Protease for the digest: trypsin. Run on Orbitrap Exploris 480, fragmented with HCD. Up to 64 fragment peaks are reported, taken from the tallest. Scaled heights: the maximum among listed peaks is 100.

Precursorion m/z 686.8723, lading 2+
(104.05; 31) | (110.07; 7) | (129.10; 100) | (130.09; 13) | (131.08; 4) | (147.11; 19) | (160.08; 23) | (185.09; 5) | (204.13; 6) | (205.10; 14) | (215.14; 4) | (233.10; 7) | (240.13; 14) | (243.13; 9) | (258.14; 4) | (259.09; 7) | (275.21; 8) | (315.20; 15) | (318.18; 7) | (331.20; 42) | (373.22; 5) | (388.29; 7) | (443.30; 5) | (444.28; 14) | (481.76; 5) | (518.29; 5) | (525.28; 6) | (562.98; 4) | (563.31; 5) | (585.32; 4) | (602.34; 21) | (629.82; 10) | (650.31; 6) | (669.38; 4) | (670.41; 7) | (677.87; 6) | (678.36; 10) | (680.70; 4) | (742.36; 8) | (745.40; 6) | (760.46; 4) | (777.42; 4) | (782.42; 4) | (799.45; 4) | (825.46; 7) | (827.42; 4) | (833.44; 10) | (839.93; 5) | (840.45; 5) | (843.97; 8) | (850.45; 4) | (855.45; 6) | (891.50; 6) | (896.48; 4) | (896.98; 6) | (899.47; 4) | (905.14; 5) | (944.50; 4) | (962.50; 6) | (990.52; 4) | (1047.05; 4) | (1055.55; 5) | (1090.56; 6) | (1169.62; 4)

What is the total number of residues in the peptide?
13 residues in total.

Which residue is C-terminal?
Lysine [K].

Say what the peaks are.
{"H immonium": 110.07, "y(1)-18": 129.10, "y(1)-17": 130.09, "y(1)": 147.11, "y(2)": 204.13, "y(3)": 318.18, "y(9)^2+": 481.76, "y(5)": 518.29, "y(10)^2+": 525.28, "precursor-18^2+": 677.87, "precursor-17^2+": 678.36, "b(7)": 742.36, "y(8)": 825.46, "b(8)": 855.45, "y(9)-18": 944.50, "b(10)": 1055.55, "b(11)": 1169.62}

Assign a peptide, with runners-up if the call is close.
{"[Gln->pyro-Glu]-QLVSHGHITVNGK": "very high, 99%"}